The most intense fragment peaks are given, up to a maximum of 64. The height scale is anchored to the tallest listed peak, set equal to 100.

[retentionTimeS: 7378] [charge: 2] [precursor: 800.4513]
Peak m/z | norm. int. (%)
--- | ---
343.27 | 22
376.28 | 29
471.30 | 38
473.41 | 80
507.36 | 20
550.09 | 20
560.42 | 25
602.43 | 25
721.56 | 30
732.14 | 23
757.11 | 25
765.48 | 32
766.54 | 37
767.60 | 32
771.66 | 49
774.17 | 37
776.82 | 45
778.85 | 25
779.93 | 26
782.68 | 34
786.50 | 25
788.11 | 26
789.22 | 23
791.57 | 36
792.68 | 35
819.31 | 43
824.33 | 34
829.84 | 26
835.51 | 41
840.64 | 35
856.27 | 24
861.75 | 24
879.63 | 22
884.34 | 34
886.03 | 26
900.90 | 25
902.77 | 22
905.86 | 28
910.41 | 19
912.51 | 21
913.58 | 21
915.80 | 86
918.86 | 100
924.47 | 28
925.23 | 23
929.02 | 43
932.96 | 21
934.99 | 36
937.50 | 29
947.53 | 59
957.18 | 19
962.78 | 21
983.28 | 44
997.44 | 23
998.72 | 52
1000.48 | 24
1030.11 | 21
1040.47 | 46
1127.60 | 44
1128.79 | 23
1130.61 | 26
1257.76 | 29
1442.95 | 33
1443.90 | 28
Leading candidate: [TMT6plex]-LQMYFQSPK[TMT6plex]
Posterior probability: 99%
Alternatives: nothing close
Formula: C69[13C]8H120N14[15N]2O18S
Calculated monoisotopic mass: 1598.8896 Da
Precursor error: -1.0 ppm
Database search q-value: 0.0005
Protein: Protein mono-ADP-ribosyltransferase PARP14 (PARP14, Q460N5)
Location: 27-35
Protein's organism: Homo sapiens
Order not fixed by the main ion series: none
Annotation:
  343.27 b1
  376.28 y1
  471.30 b2
  473.41 y2
  560.42 y3
  602.43 b3
  765.48 b4
  791.57 precursor-H2O++
  835.51 y5
  912.51 b5
  998.72 y6
  1040.47 b6
  1127.60 b7
  1128.79 b7 isotope
  1257.76 y8

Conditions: Species of origin: Homo sapiens. Peptides were produced with trypsin as the protease. Fragmentation was carried out by CID, with Orbitrap Fusion as the instrument. Fragment tolerance: 0.5 m/z.